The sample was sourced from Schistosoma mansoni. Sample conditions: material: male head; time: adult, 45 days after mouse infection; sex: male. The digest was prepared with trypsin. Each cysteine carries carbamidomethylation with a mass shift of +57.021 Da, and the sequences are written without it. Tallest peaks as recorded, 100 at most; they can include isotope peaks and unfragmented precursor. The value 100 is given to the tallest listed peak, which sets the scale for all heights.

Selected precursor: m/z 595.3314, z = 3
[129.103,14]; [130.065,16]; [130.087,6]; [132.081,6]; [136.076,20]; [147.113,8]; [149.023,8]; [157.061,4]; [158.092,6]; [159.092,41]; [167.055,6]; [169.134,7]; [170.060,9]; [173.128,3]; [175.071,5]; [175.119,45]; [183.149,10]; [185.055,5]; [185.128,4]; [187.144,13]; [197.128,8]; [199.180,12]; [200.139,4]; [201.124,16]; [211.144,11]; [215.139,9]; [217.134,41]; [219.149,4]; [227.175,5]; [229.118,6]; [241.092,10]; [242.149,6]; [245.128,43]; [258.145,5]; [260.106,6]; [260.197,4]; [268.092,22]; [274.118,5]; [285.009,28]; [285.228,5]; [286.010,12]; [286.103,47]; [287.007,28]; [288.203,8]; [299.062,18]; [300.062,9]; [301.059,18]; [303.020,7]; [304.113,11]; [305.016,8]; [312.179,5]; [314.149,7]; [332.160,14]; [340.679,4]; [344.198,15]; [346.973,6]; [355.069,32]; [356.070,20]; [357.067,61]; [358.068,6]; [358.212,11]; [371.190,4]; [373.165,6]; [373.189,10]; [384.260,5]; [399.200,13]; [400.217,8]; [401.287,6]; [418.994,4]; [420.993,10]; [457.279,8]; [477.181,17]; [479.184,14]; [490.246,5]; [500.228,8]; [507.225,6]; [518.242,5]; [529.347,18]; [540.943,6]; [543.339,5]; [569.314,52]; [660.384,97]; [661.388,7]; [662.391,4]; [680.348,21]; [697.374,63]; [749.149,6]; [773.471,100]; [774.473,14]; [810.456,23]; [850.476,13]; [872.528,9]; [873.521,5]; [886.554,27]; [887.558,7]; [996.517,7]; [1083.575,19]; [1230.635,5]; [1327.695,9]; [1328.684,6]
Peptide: LPFVPFSWIQGLSHR, 90%
Mods: none
Matched intensity: 26%
Stretches of unproven order: L1-P2, S7-W8, G11-S13
Matched peaks:
* 158.092 = y_1-17
* 159.092 = imm W
* 175.119 = y_1
* 183.149 = a_2
* 211.144 = b_2
* 258.145 = internal GLS
* 312.179 = y_2
* 314.149 = internal PFS-18
* 332.160 = internal PFS
* 340.679 = y_6-17^2
* 344.198 = internal PFV
* 358.212 = b_3
* 457.279 = b_4
* 518.242 = internal PFSW
* 569.314 = y_5
* 680.348 = y_6-17
* 697.374 = y_6
* 810.456 = y_7
* 1083.575 = y_9
* 1230.635 = y_10
* 1327.695 = y_11